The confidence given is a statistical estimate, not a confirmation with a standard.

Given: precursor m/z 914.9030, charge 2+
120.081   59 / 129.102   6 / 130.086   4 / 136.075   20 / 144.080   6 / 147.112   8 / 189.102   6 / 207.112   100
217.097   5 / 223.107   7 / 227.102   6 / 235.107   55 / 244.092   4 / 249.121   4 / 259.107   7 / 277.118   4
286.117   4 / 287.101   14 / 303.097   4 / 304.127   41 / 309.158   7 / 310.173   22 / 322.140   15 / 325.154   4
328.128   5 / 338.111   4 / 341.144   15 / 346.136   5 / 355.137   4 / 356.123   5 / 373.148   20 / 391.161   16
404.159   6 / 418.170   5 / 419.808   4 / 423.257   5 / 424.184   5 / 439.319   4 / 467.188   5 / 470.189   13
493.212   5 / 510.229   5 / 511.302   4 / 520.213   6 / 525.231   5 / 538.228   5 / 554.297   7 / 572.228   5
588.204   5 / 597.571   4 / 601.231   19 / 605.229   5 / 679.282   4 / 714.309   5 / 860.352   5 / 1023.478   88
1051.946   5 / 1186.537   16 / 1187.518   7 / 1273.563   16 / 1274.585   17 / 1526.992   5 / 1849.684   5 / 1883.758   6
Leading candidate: SFSSFSYPENEMIYK (prob. 99%)
Modified residues: none
Neutral mass: 1827.791 Da
Peak assignments: imm(F) at 120.081 | y1-H2O at 129.102 | y1-NH3 at 130.086 | imm(Y) at 136.075 | y1 at 147.112 | a2 at 207.112 | b2-H2O at 217.097 | int. PE at 227.102 | b2 at 235.107 | int. EN at 244.092 | b3-H2O at 304.127 | y2 at 310.173 | b3 at 322.140 | int. PEN at 341.144 | b4-H2O at 391.161 | y3 at 423.257 | int. PENE at 470.189 | b5-H2O at 538.228 | y4 at 554.297 | int. PENEMI at 714.309 | y8 at 1023.478 | y9 at 1186.537 | y10 at 1273.563

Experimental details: organism=Homo sapiens. Fragmentation mode: HCD.